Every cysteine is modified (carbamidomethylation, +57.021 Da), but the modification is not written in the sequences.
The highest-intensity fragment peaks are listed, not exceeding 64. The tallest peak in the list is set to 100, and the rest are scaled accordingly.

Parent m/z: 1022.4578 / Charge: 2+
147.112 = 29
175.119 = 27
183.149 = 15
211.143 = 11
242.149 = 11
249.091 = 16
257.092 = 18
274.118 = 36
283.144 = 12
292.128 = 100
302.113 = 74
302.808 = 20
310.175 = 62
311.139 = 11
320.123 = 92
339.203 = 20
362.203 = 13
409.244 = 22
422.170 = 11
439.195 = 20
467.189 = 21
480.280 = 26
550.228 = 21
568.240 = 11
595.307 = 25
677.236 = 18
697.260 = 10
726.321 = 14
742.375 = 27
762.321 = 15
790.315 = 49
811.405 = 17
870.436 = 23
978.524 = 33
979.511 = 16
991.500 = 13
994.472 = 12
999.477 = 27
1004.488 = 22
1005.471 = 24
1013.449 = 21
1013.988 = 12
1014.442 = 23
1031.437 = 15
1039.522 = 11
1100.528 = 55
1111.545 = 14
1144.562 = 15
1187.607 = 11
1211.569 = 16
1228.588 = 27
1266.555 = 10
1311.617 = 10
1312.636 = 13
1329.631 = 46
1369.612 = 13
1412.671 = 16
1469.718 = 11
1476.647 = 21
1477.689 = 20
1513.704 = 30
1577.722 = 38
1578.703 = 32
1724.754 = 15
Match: [+42.0106]-NYFTM[+15.9949]TQTEQFDAVYK [80%]
Neutral mass: 2042.901 Da
Assignments:
| m/z | ion |
|---|---|
| 147.112 | y1 |
| 249.091 | TM[+15.9949] internal |
| 283.144 | YF-CO internal |
| 292.128 | a2 |
| 302.113 | b2-H2O |
| 310.175 | y2 |
| 311.139 | YF internal |
| 320.123 | b2 |
| 409.244 | y3 |
| 439.195 | a3 |
| 467.189 | b3 |
| 480.280 | y4 |
| 550.228 | b4-H2O |
| 568.240 | b4 |
| 595.307 | y5 |
| 697.260 | b5-H2O |
| 742.375 | y6 |
| 870.436 | y7 |
| 999.477 | y8 |
| 1013.449 | parent-H2O++ |
| 1100.528 | y9 |
| 1228.588 | y10 |
| 1311.617 | y11-H2O |
| 1329.631 | y11 |
| 1412.671 | y12-CH4SO |
| 1513.704 | y13-CH4SO |
| 1577.722 | y13 |

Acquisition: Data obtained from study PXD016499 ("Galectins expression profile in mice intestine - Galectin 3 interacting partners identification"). Species of origin: Mus musculus. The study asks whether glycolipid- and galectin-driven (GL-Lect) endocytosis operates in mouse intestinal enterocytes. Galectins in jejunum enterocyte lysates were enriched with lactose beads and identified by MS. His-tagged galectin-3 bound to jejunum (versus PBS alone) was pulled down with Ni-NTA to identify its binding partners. Proteins were subjected to digestion with trypsin. Fragmentation type: HCD.